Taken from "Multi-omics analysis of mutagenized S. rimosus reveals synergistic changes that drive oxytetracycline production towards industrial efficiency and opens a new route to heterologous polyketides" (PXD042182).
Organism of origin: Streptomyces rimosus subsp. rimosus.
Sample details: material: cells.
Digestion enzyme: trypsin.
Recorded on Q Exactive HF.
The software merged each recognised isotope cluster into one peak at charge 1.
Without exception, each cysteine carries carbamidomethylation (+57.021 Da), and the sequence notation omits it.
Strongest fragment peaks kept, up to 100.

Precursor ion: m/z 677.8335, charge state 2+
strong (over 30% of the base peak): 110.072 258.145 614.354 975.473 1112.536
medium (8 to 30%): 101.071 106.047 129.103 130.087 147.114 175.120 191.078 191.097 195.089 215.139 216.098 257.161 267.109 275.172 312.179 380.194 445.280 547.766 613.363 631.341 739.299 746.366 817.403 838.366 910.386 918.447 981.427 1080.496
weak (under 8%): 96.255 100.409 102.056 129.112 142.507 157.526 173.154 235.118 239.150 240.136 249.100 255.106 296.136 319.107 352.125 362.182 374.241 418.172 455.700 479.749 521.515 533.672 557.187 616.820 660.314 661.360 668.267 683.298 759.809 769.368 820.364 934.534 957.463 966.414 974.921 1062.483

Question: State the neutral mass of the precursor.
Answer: 1353.652 Da, the result of (m/z minus 1.00728) times 2.

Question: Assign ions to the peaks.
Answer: y1 = 147.11; y2 = 275.17; y3 = 374.24; y4 = 445.28; y6 = 631.34; y7 = 746.37; y8 = 817.40; y9 = 918.45; y10 = 975.47; y11 = 1112.54; b3 = 380.19; b9 = 910.39; b9(2+) = 455.70; b10 = 981.43; b11 = 1080.50; y1-H2O = 129.10; y1-NH3 = 130.09; y2-H2O = 257.16; y2-NH3 = 258.15; y10-H2O = 957.46; y11-H2O(2+) = 547.77; b3-H2O = 362.18; b11-H2O = 1062.48; a2 = 215.14; internal HG = 195.09; internal EH-H2O = 249.10; internal EH = 267.11; internal HGT = 296.14; Q immonium = 101.07; E immonium = 102.06; H immonium = 110.07

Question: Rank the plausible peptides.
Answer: IEHGTADADAVQK (0.99)

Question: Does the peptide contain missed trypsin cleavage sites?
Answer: Zero.

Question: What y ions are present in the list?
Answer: y1, y2, y3, y4, y6, y7, y8, y9, y10 and y11.

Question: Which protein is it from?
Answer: DUF881 domain-containing protein (SRIMR7_35845, A0ABY3ZCE0), residues 77 to 89.

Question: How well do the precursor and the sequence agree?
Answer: m/z (calc) = 677.8335; error = 0.0 ppm.